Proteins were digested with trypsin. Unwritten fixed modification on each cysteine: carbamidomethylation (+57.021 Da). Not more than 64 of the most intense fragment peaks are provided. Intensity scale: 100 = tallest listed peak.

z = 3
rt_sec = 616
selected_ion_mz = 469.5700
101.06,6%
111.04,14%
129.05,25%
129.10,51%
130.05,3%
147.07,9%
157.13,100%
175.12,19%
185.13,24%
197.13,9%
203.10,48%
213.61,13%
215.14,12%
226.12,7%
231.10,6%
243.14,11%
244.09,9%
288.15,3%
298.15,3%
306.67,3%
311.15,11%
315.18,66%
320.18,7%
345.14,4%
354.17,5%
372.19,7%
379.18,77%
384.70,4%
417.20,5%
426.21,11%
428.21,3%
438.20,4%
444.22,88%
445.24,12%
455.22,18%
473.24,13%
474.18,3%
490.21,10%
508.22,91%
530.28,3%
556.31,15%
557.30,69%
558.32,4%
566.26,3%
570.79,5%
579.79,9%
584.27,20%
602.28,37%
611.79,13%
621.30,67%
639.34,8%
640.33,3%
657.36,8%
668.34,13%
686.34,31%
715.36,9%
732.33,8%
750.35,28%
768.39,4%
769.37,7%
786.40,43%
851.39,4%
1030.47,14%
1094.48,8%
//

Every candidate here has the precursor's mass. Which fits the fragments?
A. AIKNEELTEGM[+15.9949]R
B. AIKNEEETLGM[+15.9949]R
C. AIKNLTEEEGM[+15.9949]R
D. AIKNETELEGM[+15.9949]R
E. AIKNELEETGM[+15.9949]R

D.

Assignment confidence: 99%
Peak labels: 157.13 a2; 175.12 y1; 185.13 b2; 203.10 int. ET-CO; 231.10 int. ET; 244.09 int. NE; 311.15 y5++; 315.18 y3-CH4SO; 320.18 b6-H2O++; 345.14 int. NET; 354.17 int. KNE-H2O; 372.19 int. KNE; 379.18 y3; 384.70 b7-H2O++; 417.20 y7-H2O++; 444.22 y4-CH4SO; 473.24 int. KNET; 490.21 y4-H2O; 508.22 y4; 556.31 b5; 557.30 y5-CH4SO; 579.79 y10-CH4SO++; 611.79 y10++; 621.30 y5; 639.34 b6-H2O; 640.33 b6-NH3; 657.36 b6; 668.34 y11++; 686.34 y6-CH4SO; 732.33 y6-H2O; 750.35 y6; 768.39 b7-H2O; 769.37 b7-NH3; 786.40 b7; 851.39 y7; 1094.48 y9